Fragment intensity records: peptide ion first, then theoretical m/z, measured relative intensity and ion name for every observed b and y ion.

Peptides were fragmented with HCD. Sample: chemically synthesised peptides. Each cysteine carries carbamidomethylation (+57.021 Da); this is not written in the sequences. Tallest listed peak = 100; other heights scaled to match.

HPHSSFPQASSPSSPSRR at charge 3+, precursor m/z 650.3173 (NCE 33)
[906.443,25] (y17^2)
[887.916,4] (b17^2)
[857.916,86] (y16^2)
[790.363,4] (b7)
[789.387,96] (y15^2)
[786.422,11] (y7)
[745.871,21] (y14^2)
[702.355,8] (y13^2)
[693.310,3] (b6)
[628.821,23] (y12^2)
[515.305,3] (y4)
[480.746,5] (y9^2)
[459.714,3] (b8^2)
[393.714,9] (y7^2)
[235.119,100] (b2)
[175.119,23] (y1)

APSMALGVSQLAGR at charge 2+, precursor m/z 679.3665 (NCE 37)
[1286.688,1] (y13)
[1189.636,33] (y12)
[1102.604,17] (y11)
[971.563,50] (y10)
[900.526,62] (y9)
[787.442,100] (y8)
[730.421,15] (y7)
[727.381,1] (b8)
[643.848,1] (y13^2)
[631.352,34] (y6)
[628.312,1] (b7)
[571.291,2] (b6)
[544.320,6] (y5)
[458.207,8] (b5)
[450.767,1] (y9^2)
[416.262,6] (y4)
[387.170,27] (b4)
[303.178,6] (y3)
[256.129,27] (b3)
[232.140,6] (y2)
[175.119,7] (y1)
[169.097,14] (b2)

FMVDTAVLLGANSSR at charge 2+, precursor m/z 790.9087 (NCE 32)
[1433.742,1] (y14)
[1302.701,35] (y13)
[1203.633,51] (y12)
[1088.606,32] (y11)
[987.558,41] (y10)
[916.521,68] (y9)
[877.449,3] (b8)
[817.453,91] (y8)
[764.365,6] (b7)
[704.369,73] (y7)
[665.296,12] (b6)
[594.259,3] (b5)
[591.284,100] (y6)
[534.263,19] (y5)
[493.212,10] (b4)
[463.226,10] (y4)
[378.185,6] (b3)
[349.183,4] (y3)
[279.116,54] (b2)
[262.151,4] (y2)
[175.119,7] (y1)

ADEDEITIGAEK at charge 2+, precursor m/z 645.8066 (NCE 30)
[1104.542,12] (y10)
[975.499,45] (y9)
[860.472,32] (y8)
[731.430,50] (y7)
[618.346,100] (y6)
[560.183,11] (b5)
[517.298,29] (y5)
[488.253,5] (y9^2)
[431.141,17] (b4)
[404.214,63] (y4)
[347.193,9] (y3)
[316.114,20] (b3)
[276.155,12] (y2)
[187.071,54] (b2)
[147.113,45] (y1)

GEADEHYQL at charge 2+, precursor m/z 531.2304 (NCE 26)
[930.359,32] (b8)
[875.389,100] (y7)
[804.352,33] (y6)
[802.300,11] (b7)
[689.325,13] (y5)
[639.237,5] (b6)
[560.283,7] (y4)
[502.720,2] (y8^2)
[465.683,7] (b8^2)
[438.198,8] (y7^2)
[423.224,2] (y3)
[373.135,3] (b4)
[260.160,5] (y2)
[258.108,11] (b3)
[187.071,88] (b2)
[132.102,25] (y1)

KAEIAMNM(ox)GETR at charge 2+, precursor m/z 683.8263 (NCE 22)
[1238.550,46] (y11)
[1167.513,37] (y10)
[1091.486,65] (b10)
[1038.471,27] (y9)
[925.387,81] (y8)
[905.422,11] (b8)
[854.349,35] (y7)
[619.779,27] (y11^2)
[513.303,15] (b5)
[462.231,17] (y4)
[442.266,45] (b4)
[329.182,30] (b3)
[276.167,100] (y2)
[200.139,12] (b2)

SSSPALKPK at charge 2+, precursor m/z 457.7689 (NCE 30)
[827.499,2] (y8)
[740.466,25] (y7)
[653.434,90] (y6)
[556.382,27] (y5)
[485.345,14] (y4)
[414.253,3] (y8^2)
[372.261,11] (y3)
[370.737,44] (y7^2)
[327.221,100] (y6^2)
[278.694,2] (y5^2)
[244.166,27] (y2)
[175.071,18] (b2)
[147.113,22] (y1)

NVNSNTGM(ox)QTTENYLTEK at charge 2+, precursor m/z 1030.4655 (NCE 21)
[1913.818,5] (b17)
[1846.812,4] (y16)
[1784.776,7] (b16)
[1732.769,12] (y15)
[1683.728,12] (b15)
[1645.737,14] (y14)
[1570.644,9] (b14)
[1531.694,23] (y13)
[1430.647,46] (y12)
[1407.580,6] (b13)
[1373.625,9] (y11)
[1293.538,9] (b12)
[1226.590,23] (y10)
[1164.495,4] (b11)
[1098.531,30] (y9)
[1063.447,13] (b10)
[997.484,32] (y8)
[973.444,12] (y17^2)
[962.400,14] (b9)
[923.910,100] (y16^2)
[896.436,20] (y7)
[866.888,18] (y15^2)
[834.341,16] (b8)
[823.372,8] (y14^2)
[767.393,25] (y6)
[687.316,5] (y11^2)
[687.306,5] (b7)
[653.350,19] (y5)
[630.284,30] (b6)
[529.237,13] (b5)
[490.287,36] (y4)
[415.194,16] (b4)
[377.203,58] (y3)
[328.162,14] (b3)
[276.155,22] (y2)
[214.119,27] (b2)
[147.113,14] (y1)

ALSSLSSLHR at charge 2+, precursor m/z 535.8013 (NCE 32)
[999.558,1] (y9)
[896.484,2] (b9)
[886.474,100] (y8)
[799.442,31] (y7)
[759.425,1] (b8)
[712.410,26] (y6)
[646.341,1] (b7)
[599.326,69] (y5)
[559.309,1] (b6)
[512.294,18] (y4)
[500.283,7] (y9^2)
[472.277,1] (b5)
[443.741,28] (y8^2)
[425.262,5] (y3)
[400.225,8] (y7^2)
[359.193,4] (b4)
[356.709,6] (y6^2)
[312.178,9] (y2)
[300.167,2] (y5^2)
[272.160,8] (b3)
[185.128,35] (b2)
[175.119,12] (y1)

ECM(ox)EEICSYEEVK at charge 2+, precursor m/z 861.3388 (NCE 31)
[1432.597,7] (y11)
[1285.562,28] (y10)
[1156.519,42] (y9)
[1027.476,66] (y8)
[914.392,100] (y7)
[754.362,44] (y6)
[667.330,19] (y5)
[566.159,5] (b4)
[504.266,18] (y4)
[437.116,15] (b3)
[375.224,17] (y3)
[290.081,23] (b2)
[246.181,26] (y2)
[147.113,24] (y1)

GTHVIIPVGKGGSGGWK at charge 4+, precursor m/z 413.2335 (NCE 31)
[932.495,13] (y10)
[833.426,73] (y9)
[776.405,9] (y8)
[648.310,69] (y7)
[621.372,11] (b6)
[591.289,7] (y6)
[534.267,3] (y5)
[515.277,98] (y11^2)
[508.288,100] (b5)
[466.751,46] (y10^2)
[447.235,7] (y4)
[417.217,45] (y9^2)
[395.204,96] (b4)
[390.214,3] (y3)
[388.706,10] (y8^2)
[343.854,48] (y11^3)
[333.192,5] (y2)
[296.135,48] (b3)
[254.648,4] (b5^2)
[147.113,18] (y1)